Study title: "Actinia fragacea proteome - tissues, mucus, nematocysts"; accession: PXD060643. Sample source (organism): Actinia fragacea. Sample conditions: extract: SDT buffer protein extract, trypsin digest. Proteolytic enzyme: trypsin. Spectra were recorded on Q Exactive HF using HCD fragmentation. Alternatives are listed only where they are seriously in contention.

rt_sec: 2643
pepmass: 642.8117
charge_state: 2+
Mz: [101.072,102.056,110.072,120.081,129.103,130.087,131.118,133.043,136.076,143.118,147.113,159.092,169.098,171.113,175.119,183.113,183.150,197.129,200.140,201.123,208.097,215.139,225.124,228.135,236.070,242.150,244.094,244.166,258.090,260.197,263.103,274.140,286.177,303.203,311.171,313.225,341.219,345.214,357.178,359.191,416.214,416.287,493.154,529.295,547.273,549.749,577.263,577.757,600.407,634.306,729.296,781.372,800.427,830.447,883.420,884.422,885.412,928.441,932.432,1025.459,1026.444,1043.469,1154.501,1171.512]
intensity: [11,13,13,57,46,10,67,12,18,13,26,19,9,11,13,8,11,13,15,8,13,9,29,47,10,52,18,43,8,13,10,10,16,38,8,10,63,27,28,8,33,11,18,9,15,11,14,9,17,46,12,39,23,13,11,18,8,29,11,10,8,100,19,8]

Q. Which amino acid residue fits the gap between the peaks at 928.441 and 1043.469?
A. The step is 115.028; aspartate (D) has residue mass 115.027 and matches it.

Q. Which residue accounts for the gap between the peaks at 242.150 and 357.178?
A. Delta = 115.028; match: aspartate (D) (residue mass 115.027).

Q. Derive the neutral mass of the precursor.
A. Neutral mass: 1283.609 Da; formula: (m/z − 1.00728) × 2.

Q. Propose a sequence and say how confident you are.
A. LQDFFSSDTPK
Reliability: 99%
Other possibilities: none

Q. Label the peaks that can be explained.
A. 101.07 = imm. Q, 120.08 = imm. F, 129.10 = y1-H2O, 130.09 = y1-NH3, 147.11 = y1, 225.12 = b2-NH3, 242.15 = b2, 244.09 = int. QD, 244.17 = y2, 263.10 = int. DF, 274.14 = y5++, 345.21 = y3, 357.18 = b3, 547.27 = y5, 577.26 = y10-H2O++, 577.76 = y10-NH3++, 634.31 = y6, 781.37 = y7, 928.44 = y8, 1025.46 = y9-H2O, 1026.44 = y9-NH3, 1043.47 = y9, 1154.50 = y10-NH3

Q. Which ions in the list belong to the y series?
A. y1, y2, y3, y5, y6, y7, y8 and y9.

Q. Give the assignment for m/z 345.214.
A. m/z 345.214 is due to y3, that is, the last 3 residues (TPK), charge 1+.